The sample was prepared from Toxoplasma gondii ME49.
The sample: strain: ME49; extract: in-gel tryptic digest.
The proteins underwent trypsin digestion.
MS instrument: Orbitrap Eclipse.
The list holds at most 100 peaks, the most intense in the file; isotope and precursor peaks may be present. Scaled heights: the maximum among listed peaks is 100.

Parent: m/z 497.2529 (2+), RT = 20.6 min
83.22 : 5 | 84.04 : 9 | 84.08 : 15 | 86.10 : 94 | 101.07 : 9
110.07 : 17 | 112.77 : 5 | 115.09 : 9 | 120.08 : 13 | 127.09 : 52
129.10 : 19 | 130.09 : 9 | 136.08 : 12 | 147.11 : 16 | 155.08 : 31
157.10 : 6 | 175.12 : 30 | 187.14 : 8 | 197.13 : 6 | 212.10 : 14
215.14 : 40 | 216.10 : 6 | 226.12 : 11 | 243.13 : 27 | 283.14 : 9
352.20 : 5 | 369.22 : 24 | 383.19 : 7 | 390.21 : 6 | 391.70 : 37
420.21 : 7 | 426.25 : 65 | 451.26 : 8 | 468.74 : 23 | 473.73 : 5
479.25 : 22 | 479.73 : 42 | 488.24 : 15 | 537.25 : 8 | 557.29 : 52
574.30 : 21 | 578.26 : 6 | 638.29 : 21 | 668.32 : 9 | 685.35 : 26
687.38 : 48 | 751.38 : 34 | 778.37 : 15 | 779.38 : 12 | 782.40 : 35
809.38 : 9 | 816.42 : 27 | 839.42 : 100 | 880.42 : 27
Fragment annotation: y1 +R at 175.12, y3 +PP at 369.22, y4 +G at 426.25, y5 +M at 557.29, y6 +Q at 685.35, y7 +P at 782.40, y7(2+) at 391.70, y8 +G at 839.42, y9(2+) +P at 468.74, b2 +GP at 155.08, b3 +G at 212.10, y3-17 at 352.20, y6-17 at 668.32, y7-17(2+) at 383.19, a2 at 127.09, parent-18(2+) at 488.24, int PQ at 226.12, int GPQ at 283.14, Q-17 immonium at 84.04, Q immonium at 101.07
Assignment: GPGPQMGPPR
Chance of being right: 0.99
Close rivals: nothing close
Mods: none | Formula: C42H68N14O12S | Calculated monoisotopic mass: 992.4862 Da | Mass error: +5.1 ppm | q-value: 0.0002 | Neutral mass: 992.491 Da | Order taken from the database: none